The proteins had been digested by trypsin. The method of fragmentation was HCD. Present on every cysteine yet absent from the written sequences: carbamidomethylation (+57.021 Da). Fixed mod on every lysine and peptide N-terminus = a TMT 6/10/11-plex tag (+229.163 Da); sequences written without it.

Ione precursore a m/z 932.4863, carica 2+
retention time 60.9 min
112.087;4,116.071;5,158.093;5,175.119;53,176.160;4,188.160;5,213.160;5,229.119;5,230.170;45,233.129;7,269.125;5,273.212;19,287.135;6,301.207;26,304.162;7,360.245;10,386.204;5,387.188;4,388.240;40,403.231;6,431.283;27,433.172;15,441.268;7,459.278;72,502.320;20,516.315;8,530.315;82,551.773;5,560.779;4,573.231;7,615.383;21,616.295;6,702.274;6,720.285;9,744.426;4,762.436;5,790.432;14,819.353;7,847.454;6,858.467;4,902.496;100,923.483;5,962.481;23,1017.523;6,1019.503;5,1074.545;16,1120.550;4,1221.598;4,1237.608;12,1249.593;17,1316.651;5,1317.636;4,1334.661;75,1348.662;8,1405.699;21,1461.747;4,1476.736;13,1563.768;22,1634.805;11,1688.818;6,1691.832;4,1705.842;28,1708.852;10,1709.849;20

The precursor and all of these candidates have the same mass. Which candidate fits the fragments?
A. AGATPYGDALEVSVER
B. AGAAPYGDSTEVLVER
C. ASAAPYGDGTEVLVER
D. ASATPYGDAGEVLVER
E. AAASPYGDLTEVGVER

Chosen: C (ASAAPYGDGTEVLVER). The matched b and y ions number 15 for A, 13 for B, 26 for C, 16 for D and 15 for E.

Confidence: 0.99
Identified fragments:
mz,ion
175.119,y1
304.162,y2
403.231,y3
516.315,y4
615.383,y5
744.426,y6
902.496,y8
1017.523,y9
1074.545,y10
1237.608,y11
1334.661,y12
1405.699,y13
1476.736,y14
1563.768,y15
301.207,b1
388.240,b2
459.278,b3
530.315,b4
790.432,b6
847.454,b7
962.481,b8
1019.503,b9
1120.550,b10
1249.593,b11
1348.662,b12
1461.747,b13
158.093,y1-17
287.135,y2-17
386.204,y3-17
1316.651,y12-18
1317.636,y12-17
441.268,b3-18
273.212,a1
360.245,a2
431.283,a3
502.320,a4
762.436,a6
1221.598,a11
923.483,precursor-18^2+
213.160,internal VL
229.119,internal EV
387.188,internal GTEV
433.172,internal PYGD
112.087,Imm-R-17
230.170,whole tag